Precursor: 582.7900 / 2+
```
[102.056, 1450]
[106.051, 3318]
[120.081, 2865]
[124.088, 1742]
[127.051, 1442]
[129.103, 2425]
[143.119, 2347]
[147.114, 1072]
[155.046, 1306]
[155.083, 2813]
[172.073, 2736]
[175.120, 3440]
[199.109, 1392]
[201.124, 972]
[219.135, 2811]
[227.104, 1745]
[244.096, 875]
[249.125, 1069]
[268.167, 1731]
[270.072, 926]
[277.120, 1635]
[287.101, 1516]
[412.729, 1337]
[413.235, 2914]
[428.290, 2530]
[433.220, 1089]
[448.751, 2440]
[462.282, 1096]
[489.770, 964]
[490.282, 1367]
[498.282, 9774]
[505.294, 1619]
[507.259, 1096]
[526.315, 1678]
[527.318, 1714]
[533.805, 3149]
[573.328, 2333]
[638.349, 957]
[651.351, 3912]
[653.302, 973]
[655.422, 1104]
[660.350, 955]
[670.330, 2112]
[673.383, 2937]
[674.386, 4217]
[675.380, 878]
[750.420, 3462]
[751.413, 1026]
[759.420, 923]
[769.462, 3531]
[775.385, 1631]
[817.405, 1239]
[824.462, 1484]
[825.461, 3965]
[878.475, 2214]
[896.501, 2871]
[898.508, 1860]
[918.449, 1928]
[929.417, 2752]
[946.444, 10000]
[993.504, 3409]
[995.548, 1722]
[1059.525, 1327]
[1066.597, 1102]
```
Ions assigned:
mz,ion
106.051,y_1
219.135,y_2
651.351,y_5
750.420,y_6
878.475,y_7
993.504,y_8
172.073,b_2
287.101,b_3
670.330,b_6
817.405,b_7
946.444,b_8
1059.525,b_9
201.124,y_2-H2O
155.046,b_2-NH3
270.072,b_3-NH3
653.302,b_6-NH3
929.417,b_8-NH3
918.449,a_8
433.220,internal RFE
102.056,imm E
120.081,imm F
What it could be: {"GNDQVRFELS": 0.99}
Modifications: none
Molecular formula: C49H77N15O18
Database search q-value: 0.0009
From protein: Argininosuccinate synthase (argG, A0A1M6J1U4)
Neutral mass: 1163.565 Da
Specificity: one end was not made by the enzyme
Order not shown by the fragments: G1-N2

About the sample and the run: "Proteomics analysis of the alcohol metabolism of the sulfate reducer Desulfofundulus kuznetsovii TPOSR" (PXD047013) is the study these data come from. Source species: Desulfofundulus sp. TPOSR. Sample details: strain: TPOSR (DSM 110707); genome: GCF_011393055.1; material: cells; treatment: methanol (20 mM) as electron donor; time: mid-exponential phase. The proteins had been digested by trypsin. The instrument was Orbitrap Exploris 480, and the fragmentation method was HCD.